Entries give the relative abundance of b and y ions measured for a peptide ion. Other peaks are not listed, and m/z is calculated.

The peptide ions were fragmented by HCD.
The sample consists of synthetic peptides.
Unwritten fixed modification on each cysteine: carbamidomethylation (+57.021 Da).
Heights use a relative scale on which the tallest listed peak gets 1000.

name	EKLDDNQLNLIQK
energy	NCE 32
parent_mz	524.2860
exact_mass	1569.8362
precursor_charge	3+
peak_mz & Intensity & annotation \\
147.113 & 270 & y1 \\
258.145 & 400 & b2 \\
275.171 & 370 & y2 \\
371.229 & 50 & b3 \\
388.255 & 410 & y3 \\
501.340 & 240 & y4 \\
601.283 & 70 & b5 \\
615.382 & 1000 & y5 \\
715.326 & 140 & b6 \\
728.466 & 520 & y6 \\
843.384 & 280 & b7 \\

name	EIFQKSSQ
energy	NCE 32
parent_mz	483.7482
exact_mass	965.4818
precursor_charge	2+
peak_mz & Intensity & annotation \\
147.076 & 350 & y1 \\
225.121 & 120 & y4^2 \\
234.108 & 100 & y2 \\
243.134 & 260 & b2 \\
362.685 & 110 & y6^2 \\
449.235 & 1000 & y4 \\
577.294 & 440 & y5 \\
724.362 & 810 & y6 \\

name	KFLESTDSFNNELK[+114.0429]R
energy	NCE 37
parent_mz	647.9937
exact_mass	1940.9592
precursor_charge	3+
peak_mz & Intensity & annotation \\
175.119 & 929 & y1 \\
276.171 & 163 & b2 \\
389.255 & 235 & b3 \\
417.257 & 602 & y2 \\
518.297 & 204 & b4 \\
530.341 & 1000 & y3 \\
605.329 & 133 & b5 \\
659.383 & 694 & y4 \\
706.377 & 92 & b6 \\
773.426 & 877 & y5 \\
821.404 & 500 & b7 \\
887.469 & 745 & y6 \\
908.436 & 469 & b8 \\
1034.538 & 92 & y7 \\
1055.504 & 112 & b9 \\

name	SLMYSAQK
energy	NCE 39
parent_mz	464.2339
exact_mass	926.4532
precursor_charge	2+
peak_mz & Intensity & annotation \\
147.113 & 398 & y1 \\
201.123 & 1000 & b2 \\
275.171 & 449 & y2 \\
332.164 & 31 & b3 \\
346.208 & 500 & y3 \\
364.176 & 20 & y6^2 \\
433.241 & 939 & y4 \\
596.304 & 725 & y5 \\
727.344 & 551 & y6 \\

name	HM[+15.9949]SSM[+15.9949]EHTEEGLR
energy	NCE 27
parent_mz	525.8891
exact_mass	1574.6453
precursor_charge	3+
peak_mz & Intensity & annotation \\
175.119 & 121 & y1 \\
285.102 & 259 & b2 \\
345.224 & 121 & y3 \\
421.212 & 224 & y7^2 \\
436.655 & 414 & b7^2 \\
474.267 & 190 & y4 \\
485.733 & 52 & y8^2 \\
487.179 & 190 & b8^2 \\
551.700 & 103 & b9^2 \\
559.251 & 52 & y9^2 \\
602.767 & 172 & y10^2 \\
603.310 & 345 & y5 \\
616.221 & 86 & b10^2 \\
644.732 & 138 & b11^2 \\
646.283 & 948 & y11^2 \\
701.274 & 34 & b12^2 \\
704.357 & 741 & y6 \\
719.800 & 1000 & y12^2 \\
735.244 & 121 & b6 \\
841.416 & 103 & y7 \\
970.459 & 34 & y8 \\

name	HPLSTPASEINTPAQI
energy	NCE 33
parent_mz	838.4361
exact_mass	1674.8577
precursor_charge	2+
peak_mz & Intensity & annotation \\
132.102 & 40 & y1 \\
235.119 & 480 & b2 \\
260.160 & 480 & y2 \\
331.198 & 170 & y3 \\
348.203 & 130 & b3 \\
428.250 & 1000 & y4 \\
435.235 & 60 & b4 \\
529.298 & 140 & y5 \\
536.283 & 210 & b5 \\
624.815 & 110 & b12^2 \\
704.373 & 100 & b7 \\
708.859 & 50 & b14^2 \\
791.405 & 80 & b8 \\
920.447 & 400 & b9 \\
1033.531 & 300 & b10 \\
1147.574 & 220 & b11 \\
1248.622 & 340 & b12 \\
1416.712 & 60 & b14 \\

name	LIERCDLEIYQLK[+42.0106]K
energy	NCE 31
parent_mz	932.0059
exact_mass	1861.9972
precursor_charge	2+
peak_mz & Intensity & annotation \\
147.113 & 230 & y1 \\
317.218 & 1000 & y2 \\
430.302 & 380 & y3 \\
515.255 & 270 & b8^2 \\
558.361 & 70 & y4 \\
571.797 & 80 & b9^2 \\
721.424 & 120 & y5 \\
754.401 & 80 & y11^2 \\
787.377 & 260 & b6 \\
1029.503 & 860 & b8 \\
1142.587 & 710 & b9 \\
1305.651 & 450 & b10 \\
1433.709 & 590 & b11 \\
1546.793 & 490 & b12 \\

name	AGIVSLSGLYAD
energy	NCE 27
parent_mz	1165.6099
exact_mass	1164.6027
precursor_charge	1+
peak_mz & Intensity & annotation \\
242.150 & 160 & b3 \\
341.218 & 200 & b4 \\
368.145 & 170 & y3 \\
428.250 & 280 & b5 \\
541.334 & 300 & b6 \\
625.283 & 340 & y6 \\
628.366 & 340 & b7 \\
685.388 & 780 & b8 \\
798.472 & 1000 & b9 \\
825.399 & 240 & y8 \\
961.535 & 720 & b10 \\
1032.572 & 220 & b11 \\

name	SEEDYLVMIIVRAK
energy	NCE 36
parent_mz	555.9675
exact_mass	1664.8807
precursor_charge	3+
peak_mz & Intensity & annotation \\
147.113 & 20 & y1 \\
217.082 & 340 & b2 \\
218.150 & 10 & y2 \\
293.705 & 10 & y5^2 \\
346.124 & 40 & b3 \\
350.247 & 20 & y6^2 \\
374.251 & 80 & y3 \\
415.768 & 50 & y7^2 \\
461.151 & 50 & b4 \\
465.302 & 50 & y8^2 \\
473.319 & 300 & y4 \\
521.844 & 30 & y9^2 \\
586.404 & 670 & y5 \\
603.376 & 30 & y10^2 \\
624.215 & 60 & b5 \\
660.889 & 10 & y11^2 \\
699.488 & 620 & y6 \\
725.410 & 20 & y12^2 \\
737.299 & 50 & b6 \\
830.528 & 1000 & y7 \\
836.367 & 40 & b7 \\
929.596 & 490 & y8 \\
1042.681 & 110 & y9 \\
1205.744 & 20 & y10 \\

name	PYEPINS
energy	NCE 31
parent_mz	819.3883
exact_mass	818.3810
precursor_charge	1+
peak_mz & Intensity & annotation \\
220.093 & 440 & y2 \\
261.123 & 540 & b2 \\
333.177 & 80 & y3 \\
390.166 & 800 & b3 \\
430.230 & 1000 & y4 \\
487.219 & 270 & b4 \\
559.272 & 30 & y5 \\
600.303 & 120 & b5 \\
714.346 & 50 & b6 \\

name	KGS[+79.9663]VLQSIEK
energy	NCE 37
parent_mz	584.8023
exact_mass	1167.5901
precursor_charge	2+
peak_mz & Intensity & annotation \\
147.113 & 1000 & y1 \\
186.124 & 628 & b2 \\
276.155 & 628 & y2 \\
283.141 & 23 & b5^2 \\
347.170 & 23 & b6^2 \\
353.122 & 47 & b3 \\
389.239 & 163 & y3 \\
390.686 & 47 & b7^2 \\
476.271 & 581 & y4 \\
565.275 & 163 & b5 \\
604.330 & 279 & y5 \\
693.333 & 116 & b6 \\
717.414 & 419 & y6 \\
780.365 & 140 & b7 \\
816.483 & 209 & y7 \\
893.449 & 47 & b8 \\

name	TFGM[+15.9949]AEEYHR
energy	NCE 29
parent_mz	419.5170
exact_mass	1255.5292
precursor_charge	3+
peak_mz & Intensity & annotation \\
156.593 & 10 & y2^2 \\
175.119 & 310 & y1 \\
238.124 & 70 & y3^2 \\
249.123 & 140 & b2 \\
306.145 & 40 & b3 \\
312.178 & 240 & y2 \\
367.167 & 40 & y5^2 \\
402.685 & 200 & y6^2 \\
453.180 & 10 & b4 \\
475.241 & 370 & y3 \\
476.203 & 110 & y7^2 \\
504.714 & 330 & y8^2 \\
578.248 & 40 & y9^2 \\
604.284 & 550 & y4 \\
733.326 & 500 & y5 \\
804.363 & 1000 & y6 \\
1008.420 & 20 & y8 \\